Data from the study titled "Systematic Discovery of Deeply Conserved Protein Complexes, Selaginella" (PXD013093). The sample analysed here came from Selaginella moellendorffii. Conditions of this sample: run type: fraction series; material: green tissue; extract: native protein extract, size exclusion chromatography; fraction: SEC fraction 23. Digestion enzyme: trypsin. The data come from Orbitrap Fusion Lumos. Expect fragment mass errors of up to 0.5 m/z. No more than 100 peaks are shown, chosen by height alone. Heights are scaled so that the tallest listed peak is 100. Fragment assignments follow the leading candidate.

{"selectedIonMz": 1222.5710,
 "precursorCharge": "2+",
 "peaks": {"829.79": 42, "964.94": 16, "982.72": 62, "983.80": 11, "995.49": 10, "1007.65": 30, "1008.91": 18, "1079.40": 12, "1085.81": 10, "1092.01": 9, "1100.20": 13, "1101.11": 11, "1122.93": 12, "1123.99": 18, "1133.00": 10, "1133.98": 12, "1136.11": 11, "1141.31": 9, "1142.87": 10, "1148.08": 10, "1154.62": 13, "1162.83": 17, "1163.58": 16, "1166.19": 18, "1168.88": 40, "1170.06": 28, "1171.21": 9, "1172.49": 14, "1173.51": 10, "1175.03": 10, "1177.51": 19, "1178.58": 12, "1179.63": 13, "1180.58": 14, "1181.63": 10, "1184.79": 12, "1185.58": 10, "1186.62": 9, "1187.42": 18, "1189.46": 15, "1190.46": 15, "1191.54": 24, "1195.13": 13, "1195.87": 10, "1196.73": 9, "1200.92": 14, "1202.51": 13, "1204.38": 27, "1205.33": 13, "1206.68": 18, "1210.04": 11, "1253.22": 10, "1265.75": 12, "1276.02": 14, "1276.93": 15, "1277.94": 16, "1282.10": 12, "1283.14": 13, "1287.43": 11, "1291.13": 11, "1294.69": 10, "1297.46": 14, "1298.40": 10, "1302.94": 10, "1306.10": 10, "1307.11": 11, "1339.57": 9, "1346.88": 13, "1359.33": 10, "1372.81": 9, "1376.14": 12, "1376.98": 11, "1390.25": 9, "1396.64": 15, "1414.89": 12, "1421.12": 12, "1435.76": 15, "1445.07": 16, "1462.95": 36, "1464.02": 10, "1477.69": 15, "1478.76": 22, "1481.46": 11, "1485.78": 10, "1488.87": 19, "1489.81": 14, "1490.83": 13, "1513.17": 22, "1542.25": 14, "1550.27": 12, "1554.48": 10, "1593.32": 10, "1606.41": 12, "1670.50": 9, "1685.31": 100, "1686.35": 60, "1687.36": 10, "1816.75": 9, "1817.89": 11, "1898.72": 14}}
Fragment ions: 982.72 (y8), 983.80 (y8 13C), 1168.88 (y9), 1170.06 (y9 13C), 1276.93 (b11), 1462.95 (b12), 1464.02 (b12 13C)
Top candidate: LDYSLAQQEDIWPESPSYFR [0.90]
Modifications: none | Precursor error: -2.4 ppm | Share of listed intensity explained: 13% | Cleavages seen: 2 of 19 | From protein: Oxidoreductase (SELMODRAFT_451001, D8QX75) | Location: 126-145 | Protein's organism: Selaginella moellendorffii